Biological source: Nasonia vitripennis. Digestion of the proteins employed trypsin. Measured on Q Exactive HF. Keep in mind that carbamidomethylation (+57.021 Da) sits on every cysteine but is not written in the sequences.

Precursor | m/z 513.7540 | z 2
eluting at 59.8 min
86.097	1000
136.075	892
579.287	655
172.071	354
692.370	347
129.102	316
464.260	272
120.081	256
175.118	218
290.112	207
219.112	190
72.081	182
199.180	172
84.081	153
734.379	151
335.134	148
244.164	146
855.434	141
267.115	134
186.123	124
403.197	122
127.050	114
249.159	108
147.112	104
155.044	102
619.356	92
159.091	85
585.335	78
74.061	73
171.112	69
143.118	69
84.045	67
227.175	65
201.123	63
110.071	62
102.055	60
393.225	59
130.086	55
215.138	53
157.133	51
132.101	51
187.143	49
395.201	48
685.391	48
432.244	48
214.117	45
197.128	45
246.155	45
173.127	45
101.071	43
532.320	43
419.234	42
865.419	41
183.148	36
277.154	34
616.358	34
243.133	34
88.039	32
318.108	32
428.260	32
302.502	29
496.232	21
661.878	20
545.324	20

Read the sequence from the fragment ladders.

The neutral mass calculated from the precursor m/z 513.7540 and charge 2+ is 1025.493 Da.

Reading the y ions from the C-terminus, with water plus a proton (19.018) as the start:
y1 175.118: +156.100 = R
y2 246.155: +71.037 = A
y3 393.225: +147.070 = F
y4 464.260: +71.035 = A
y5 579.287: +115.027 = D
y6 692.370: +113.083 = L/I
y7 855.434: +163.064 = Y
MH+ - last y ion: 171.07 = a gap, perhaps G + N

Reading the b ions from the N-terminus, with a proton (1.007) as the start:
b2 172.071: +171.064 = a gap, perhaps G + N
b3 335.134: +163.063 = Y

That gives <gap 171.064>YLDAFAR; these steps do not settle the rest. L is written for L/I.

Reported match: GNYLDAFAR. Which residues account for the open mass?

The gap of 171.064 is GN, calculated 171.064.
Its calculated mass is 1025.493 Da, and the precursor gives 1025.493.

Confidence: 99%
Interpreted peaks:
86.097	L/I immonium
136.075	Y immonium
579.287	y5
172.071	b2
692.370	y6
464.260	y4
120.081	F immonium
175.118	y1
219.112	int. AF
335.134	b3
855.434	y7
249.159	int. YL-28
155.044	b2-17
393.225	y3
246.155	y2
277.154	int. YL
88.039	D immonium
318.108	b3-17